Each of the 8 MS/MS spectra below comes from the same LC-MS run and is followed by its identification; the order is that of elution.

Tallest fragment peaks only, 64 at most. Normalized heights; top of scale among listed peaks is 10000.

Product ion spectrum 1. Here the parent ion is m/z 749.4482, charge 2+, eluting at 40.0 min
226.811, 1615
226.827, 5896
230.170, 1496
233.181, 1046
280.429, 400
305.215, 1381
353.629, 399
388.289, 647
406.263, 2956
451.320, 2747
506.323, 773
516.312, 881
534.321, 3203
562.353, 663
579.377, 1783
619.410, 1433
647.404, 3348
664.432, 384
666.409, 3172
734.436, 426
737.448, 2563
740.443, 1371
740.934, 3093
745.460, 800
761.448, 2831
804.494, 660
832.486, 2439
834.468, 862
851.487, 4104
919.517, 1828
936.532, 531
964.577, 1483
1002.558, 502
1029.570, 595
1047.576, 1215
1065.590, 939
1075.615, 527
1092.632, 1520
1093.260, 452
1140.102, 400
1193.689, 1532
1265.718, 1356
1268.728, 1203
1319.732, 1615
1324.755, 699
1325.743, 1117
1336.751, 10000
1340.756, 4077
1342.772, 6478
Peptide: [+304.2071]-TQINASQK[+304.2071]
Probability correct: 0.99
Also possible: none close
Assignments: 451.320 [y1 +K[+304.2071]], 579.377 [y2 +Q], 666.409 [y3 +S], 737.448 [y4 +A], 851.487 [y5 +N], 964.577 [y6 +I], 1092.632 [y7 +Q], 406.263 [b1 +[+304.2071]-T], 534.321 [b2 +Q], 647.404 [b3 +I], 761.448 [b4 +N], 832.486 [b5 +A], 919.517 [b6 +S], 1047.576 [b7 +Q], 562.353 [y2-NH3], 834.468 [y5-NH3], 1075.615 [y7-NH3], 516.312 [b2-H2O], 1029.570 [b7-H2O], 506.323 [a2], 619.410 [a3], 804.494 [a5], 740.443 [prec-H2O 2+], 740.934 [prec-NH3 2+], 305.215 [tag ion]

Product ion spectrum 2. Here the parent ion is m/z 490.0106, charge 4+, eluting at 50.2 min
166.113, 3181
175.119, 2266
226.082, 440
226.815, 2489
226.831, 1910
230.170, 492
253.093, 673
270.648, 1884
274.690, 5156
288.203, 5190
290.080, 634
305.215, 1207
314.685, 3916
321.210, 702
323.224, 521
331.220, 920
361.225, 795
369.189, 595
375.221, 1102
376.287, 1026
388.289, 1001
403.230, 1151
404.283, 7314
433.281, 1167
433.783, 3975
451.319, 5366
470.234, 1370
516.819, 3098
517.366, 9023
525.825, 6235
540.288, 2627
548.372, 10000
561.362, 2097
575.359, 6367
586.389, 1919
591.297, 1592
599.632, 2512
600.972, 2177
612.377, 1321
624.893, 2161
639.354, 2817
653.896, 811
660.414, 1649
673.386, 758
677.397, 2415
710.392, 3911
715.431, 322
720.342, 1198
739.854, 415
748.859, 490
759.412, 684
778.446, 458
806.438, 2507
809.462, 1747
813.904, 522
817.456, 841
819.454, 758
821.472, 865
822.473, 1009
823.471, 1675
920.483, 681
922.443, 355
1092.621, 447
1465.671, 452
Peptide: [+304.2071]-REWLETTGAYDRR
Probability correct: 0.90
Also possible: none close
Assignments: 175.119 [y1 +R], 331.220 [y2 +R], 166.113 [y2 2+], 369.189 [y6 2+], 470.234 [y8 2+ +TT], 591.297 [y10 2+ +LE], 748.859 [y12 2+ +EW], 813.904 [b11 2+], 720.342 [y6-NH3], 922.443 [y8-NH3], 739.854 [y12-H2O 2+], 759.412 [b3-NH3], 305.215 [tag ion]
Likely also present: [+304.2071]-K[+304.2071]EPSVVAVHDLR, charge 4, m/z 490.30; its peaks: 288.203 [y2], 403.230 [y3], 540.288 [y4], 639.354 [y5], 710.392 [y6], 809.462 [y7]

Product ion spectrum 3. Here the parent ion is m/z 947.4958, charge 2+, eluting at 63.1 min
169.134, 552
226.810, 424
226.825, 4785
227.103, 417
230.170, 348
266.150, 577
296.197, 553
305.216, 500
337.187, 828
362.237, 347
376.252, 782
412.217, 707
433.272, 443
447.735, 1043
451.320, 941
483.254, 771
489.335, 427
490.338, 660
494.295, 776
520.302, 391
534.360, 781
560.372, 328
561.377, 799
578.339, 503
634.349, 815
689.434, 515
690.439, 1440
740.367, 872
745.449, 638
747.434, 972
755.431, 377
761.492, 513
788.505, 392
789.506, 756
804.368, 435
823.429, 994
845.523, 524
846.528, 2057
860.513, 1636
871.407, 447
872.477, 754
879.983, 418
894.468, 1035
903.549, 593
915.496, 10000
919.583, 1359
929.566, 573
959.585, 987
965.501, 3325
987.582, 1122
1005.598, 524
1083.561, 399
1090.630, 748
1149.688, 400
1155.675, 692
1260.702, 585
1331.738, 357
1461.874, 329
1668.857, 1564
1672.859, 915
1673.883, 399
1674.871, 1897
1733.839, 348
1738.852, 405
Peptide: [+304.2071]-GSANILVMPNM[+15.9949]EAAR
Probability correct: 0.90
Also possible: none close
Assignments: 804.368 [y7], 362.237 [b1 +[+304.2071]-G], 520.302 [b3 +SA], 634.349 [b4 +N], 747.434 [b5 +I], 860.513 [b6 +L], 959.585 [b7 +V], 1090.630 [b8 +M], 740.367 [y7-CH4SO], 871.407 [y8-CH4SO], 1083.561 [y10-CH4SO], 915.496 [prec-CH4SO 2+], 305.216 [tag ion]

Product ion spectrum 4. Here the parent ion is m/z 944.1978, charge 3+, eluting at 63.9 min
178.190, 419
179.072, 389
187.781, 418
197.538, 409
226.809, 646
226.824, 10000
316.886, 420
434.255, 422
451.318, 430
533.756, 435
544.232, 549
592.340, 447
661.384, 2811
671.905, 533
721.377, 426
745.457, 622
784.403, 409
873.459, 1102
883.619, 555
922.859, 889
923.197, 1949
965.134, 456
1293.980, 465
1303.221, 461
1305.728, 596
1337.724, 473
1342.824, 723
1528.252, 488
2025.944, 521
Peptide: [+304.2071]-EVQPDQM[+15.9949]INISGSLDK[+304.2071]K[+304.2071]
Probability correct: 0.90
Also possible: none close
Assignments: 451.318 [y1 +K[+304.2071]], 883.619 [y2 +K[+304.2071]], 1342.824 [y7], 671.905 [y7 2+], 434.255 [b1 +[+304.2071]-E], 661.384 [b3 +VQ], 873.459 [b5 +PD], 922.859 [prec-CH4SO 3+], 923.197 [prec-CH4SO 3+ isotope]

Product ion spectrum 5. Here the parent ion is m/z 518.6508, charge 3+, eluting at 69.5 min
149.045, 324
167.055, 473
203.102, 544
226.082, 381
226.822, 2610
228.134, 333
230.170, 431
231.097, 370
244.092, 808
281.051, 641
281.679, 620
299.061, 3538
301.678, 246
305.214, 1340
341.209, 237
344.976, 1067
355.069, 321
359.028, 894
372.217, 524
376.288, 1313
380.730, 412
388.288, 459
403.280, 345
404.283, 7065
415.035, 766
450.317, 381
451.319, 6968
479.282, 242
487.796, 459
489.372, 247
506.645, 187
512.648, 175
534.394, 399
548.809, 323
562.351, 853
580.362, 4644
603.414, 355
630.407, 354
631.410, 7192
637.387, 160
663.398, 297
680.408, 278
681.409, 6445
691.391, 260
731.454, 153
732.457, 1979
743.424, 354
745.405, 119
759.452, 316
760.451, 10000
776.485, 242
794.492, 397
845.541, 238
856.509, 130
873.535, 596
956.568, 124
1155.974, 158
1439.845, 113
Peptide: [+304.2071]-VINELTEK[+304.2071]
Probability correct: 0.99
Also possible: none close
Assignments: 451.319 [y1 +K[+304.2071]], 580.362 [y2 +E], 681.409 [y3 +T], 341.209 [y3 2+], 794.492 [y4 +L], 404.283 [b1 +[+304.2071]-V], 631.410 [b3 +IN], 760.451 [b4 +E], 873.535 [b5 +L], 562.351 [y2-H2O], 281.679 [y2-H2O 2+], 663.398 [y3-H2O], 776.485 [y4-H2O], 743.424 [b4-NH3], 856.509 [b5-NH3], 956.568 [b6-H2O], 376.288 [a1], 489.372 [a2], 603.414 [a3], 732.457 [a4], 845.541 [a5], 512.648 [prec-H2O 3+], 203.102 [internal-TE-CO], 226.082 [internal-NE-H2O], 228.134 [internal-IN], 231.097 [internal-TE], 244.092 [internal-NE], 305.214 [tag ion]

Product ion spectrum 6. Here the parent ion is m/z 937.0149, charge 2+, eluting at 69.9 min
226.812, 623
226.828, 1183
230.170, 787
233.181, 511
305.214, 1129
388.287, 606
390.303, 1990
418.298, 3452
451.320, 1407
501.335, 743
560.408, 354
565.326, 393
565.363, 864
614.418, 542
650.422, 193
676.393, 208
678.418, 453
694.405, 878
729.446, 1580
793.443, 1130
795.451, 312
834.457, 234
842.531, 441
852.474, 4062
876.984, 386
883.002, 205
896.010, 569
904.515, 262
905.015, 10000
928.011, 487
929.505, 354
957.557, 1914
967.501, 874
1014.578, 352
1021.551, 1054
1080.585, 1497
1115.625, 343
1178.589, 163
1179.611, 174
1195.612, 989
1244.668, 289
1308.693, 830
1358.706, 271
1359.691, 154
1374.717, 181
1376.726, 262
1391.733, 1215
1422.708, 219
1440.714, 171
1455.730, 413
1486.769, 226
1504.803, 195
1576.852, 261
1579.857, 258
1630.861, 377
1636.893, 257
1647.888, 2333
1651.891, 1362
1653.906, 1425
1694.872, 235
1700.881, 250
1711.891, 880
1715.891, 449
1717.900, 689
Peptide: [+304.2071]-IM[+15.9949]IDLDGTENK[+304.2071]
Probability correct: 0.99
Also possible: none close
Assignments: 451.320 [y1 +K[+304.2071]], 565.363 [y2 +N], 694.405 [y3 +E], 795.451 [y4 +T], 852.474 [y5 +G], 967.501 [y6 +D], 1080.585 [y7 +L], 1195.612 [y8 +D], 1455.730 [y10 +M[+15.9949]I], 418.298 [b1 +[+304.2071]-I], 678.418 [b3 +M[+15.9949]I], 793.443 [b4 +D], 1021.551 [b6 +LD], 1422.708 [b10], 676.393 [y3-H2O], 834.457 [y5-H2O], 1178.589 [y8-NH3], 1391.733 [y10-CH4SO], 501.335 [b2-CH4SO], 614.418 [b3-CH4SO], 729.446 [b4-CH4SO], 842.531 [b5-CH4SO], 957.557 [b6-CH4SO], 1014.578 [b7-CH4SO], 1115.625 [b8-CH4SO], 1244.668 [b9-CH4SO], 1358.706 [b10-CH4SO], 390.303 [a1], 650.422 [a3], 905.015 [prec-CH4SO 2+], 928.011 [prec-H2O 2+], 305.214 [tag ion]

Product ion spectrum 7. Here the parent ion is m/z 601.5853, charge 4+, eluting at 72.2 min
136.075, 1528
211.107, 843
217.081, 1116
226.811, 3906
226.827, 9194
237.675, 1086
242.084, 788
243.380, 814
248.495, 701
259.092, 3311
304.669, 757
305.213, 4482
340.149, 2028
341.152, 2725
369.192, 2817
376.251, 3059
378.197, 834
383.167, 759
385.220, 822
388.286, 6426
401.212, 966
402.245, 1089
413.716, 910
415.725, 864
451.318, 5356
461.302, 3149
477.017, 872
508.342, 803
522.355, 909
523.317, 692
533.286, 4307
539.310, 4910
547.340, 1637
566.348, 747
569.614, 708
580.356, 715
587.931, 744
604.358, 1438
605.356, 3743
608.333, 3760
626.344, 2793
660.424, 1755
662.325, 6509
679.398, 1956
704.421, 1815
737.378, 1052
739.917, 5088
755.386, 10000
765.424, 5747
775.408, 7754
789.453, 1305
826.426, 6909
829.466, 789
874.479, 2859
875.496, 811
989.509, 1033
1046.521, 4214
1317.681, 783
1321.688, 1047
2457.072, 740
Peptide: [+304.2071]-AYSEAVK[+304.2071]GDVLEMNIR
Probability correct: 0.99
Also possible: none close
Assignments: 402.245 [y3 +NIR], 533.286 [y4 +M], 662.325 [y5 +E], 775.408 [y6 +L], 874.479 [y7 +V], 989.509 [y8 +D], 1046.521 [y9 +G], 739.917 [y10 2+ +K[+304.2071]], 789.453 [y11 2+ +V], 376.251 [b1 +[+304.2071]-A], 539.310 [b2 +Y], 626.344 [b3 +S], 755.386 [b4 +E], 826.426 [b5 +A], 679.398 [b7 2+ +VK[+304.2071]], 765.424 [b9 2+ +GD], 385.220 [y3-NH3], 608.333 [b3-H2O], 737.378 [b4-H2O], 217.081 [internal-SE], 605.356 [internal-K[+304.2071]GD], 704.421 [internal-VK[+304.2071]GD], 136.075 [immonium Y], 305.213 [tag ion]

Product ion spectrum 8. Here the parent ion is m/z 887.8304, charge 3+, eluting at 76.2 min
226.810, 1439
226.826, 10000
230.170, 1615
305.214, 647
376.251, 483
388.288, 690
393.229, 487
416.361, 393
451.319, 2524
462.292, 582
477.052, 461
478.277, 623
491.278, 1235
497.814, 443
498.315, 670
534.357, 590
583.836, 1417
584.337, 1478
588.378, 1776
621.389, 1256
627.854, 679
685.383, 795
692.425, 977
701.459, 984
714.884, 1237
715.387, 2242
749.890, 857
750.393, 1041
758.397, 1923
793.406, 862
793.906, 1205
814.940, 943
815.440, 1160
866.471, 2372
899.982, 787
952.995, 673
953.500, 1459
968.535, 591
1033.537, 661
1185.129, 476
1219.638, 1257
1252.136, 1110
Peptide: [+304.2071]-ETIHLGALDEDSIVYIHK[+304.2071]
Probability correct: 0.90
Also possible: none close
Assignments: 451.319 [y1 +K[+304.2071]], 588.378 [y2 +H], 701.459 [y3 +I], 393.229 [b4 2+], 478.277 [b6 2+ +LG], 627.854 [b9 2+ +ALD], 749.890 [b11 2+ +ED], 793.406 [b12 2+ +S], 305.214 [tag ion], 750.393 [b11 2+ isotope], 793.906 [b12 2+ isotope]

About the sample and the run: Enzymatic digestion was performed using trypsin. The measurements were made on Orbitrap Fusion Lumos.